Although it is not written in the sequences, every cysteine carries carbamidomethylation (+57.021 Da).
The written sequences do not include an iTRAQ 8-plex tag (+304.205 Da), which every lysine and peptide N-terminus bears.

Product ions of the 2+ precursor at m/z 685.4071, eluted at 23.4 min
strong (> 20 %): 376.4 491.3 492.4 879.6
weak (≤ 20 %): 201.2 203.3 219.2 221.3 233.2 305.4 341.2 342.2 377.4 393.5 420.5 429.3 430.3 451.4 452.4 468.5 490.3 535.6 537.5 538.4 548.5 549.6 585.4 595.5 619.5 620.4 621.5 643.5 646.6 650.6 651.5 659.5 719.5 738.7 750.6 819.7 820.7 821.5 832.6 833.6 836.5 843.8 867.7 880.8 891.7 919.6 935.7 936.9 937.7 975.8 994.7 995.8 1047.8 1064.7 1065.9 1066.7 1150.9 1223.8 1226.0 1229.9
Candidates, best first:
1) EGEVISK (confidence 0.98)
Molecular formula: C46[13C]14H104N14[15N]2O19 | Precursor mass error: -5.7 ppm | Share of listed intensity explained: 44% | Bond coverage: 5 of 6 | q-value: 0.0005 | Order not fixed by the main ion series: E1-G2
Peak labels:
| m/z | ion |
|---|---|
| 451.4 | y1+ |
| 538.4 | y2+ |
| 651.5 | y3+ |
| 750.6 | y4+ |
| 879.6 | y5+ |
| 491.3 | b2+ |
| 620.4 | b3+ |
| 719.5 | b4+ |
| 832.6 | b5+ |
| 452.4 | y1+ isotope |
| 492.4 | b2+ isotope |
| 621.5 | b3+ isotope |
| 880.8 | y5+ isotope |

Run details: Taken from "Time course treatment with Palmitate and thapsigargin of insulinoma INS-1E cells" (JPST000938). The material is from Rattus rattus. Sample conditions: material: INS-1E insulinoma cells; strain: INS-1E. Cleavage enzyme: trypsin. MS/MS on LTQ Orbitrap Velos, fragmentation by CID. MS2 resolution: low (0.5 m/z tolerance).